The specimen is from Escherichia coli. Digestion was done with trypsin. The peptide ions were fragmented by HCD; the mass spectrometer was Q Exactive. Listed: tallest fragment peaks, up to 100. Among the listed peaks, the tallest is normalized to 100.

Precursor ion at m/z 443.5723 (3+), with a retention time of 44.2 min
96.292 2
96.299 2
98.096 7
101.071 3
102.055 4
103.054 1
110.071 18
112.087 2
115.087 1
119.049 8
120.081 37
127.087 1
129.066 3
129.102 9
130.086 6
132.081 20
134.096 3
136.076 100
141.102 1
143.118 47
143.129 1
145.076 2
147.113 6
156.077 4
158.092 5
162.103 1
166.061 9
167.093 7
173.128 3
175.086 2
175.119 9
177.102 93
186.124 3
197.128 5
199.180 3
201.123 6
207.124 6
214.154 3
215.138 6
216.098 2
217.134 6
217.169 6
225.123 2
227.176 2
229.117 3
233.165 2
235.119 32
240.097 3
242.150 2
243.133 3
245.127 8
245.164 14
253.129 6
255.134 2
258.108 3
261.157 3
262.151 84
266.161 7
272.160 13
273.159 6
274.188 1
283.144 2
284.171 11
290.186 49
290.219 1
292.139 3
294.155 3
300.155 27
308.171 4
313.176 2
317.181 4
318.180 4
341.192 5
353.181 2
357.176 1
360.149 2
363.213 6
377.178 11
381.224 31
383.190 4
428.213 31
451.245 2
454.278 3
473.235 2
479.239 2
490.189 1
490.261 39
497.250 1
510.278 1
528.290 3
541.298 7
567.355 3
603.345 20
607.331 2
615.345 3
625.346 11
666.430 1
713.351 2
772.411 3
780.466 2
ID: [+57.0215]-IEQLYPFPHK
Estimated confidence: likely, 70%
Neutral mass: 1327.695 Da
Matched peaks:
147.113: y1
284.171: y2
381.224: y3
528.290: y4
625.346: y5
313.176: y5++
451.245: y7++
300.155: b2
428.213: b3
541.298: b4
129.102: y1-H2O
130.086: y1-NH3
266.161: y2-H2O
363.213: y3-H2O
510.278: y4-H2O
143.118: a1
272.160: a2
479.239: int(PFPH)
101.071: imm(Q)
102.055: imm(E)
110.071: imm(H)
120.081: imm(F)
136.076: imm(Y)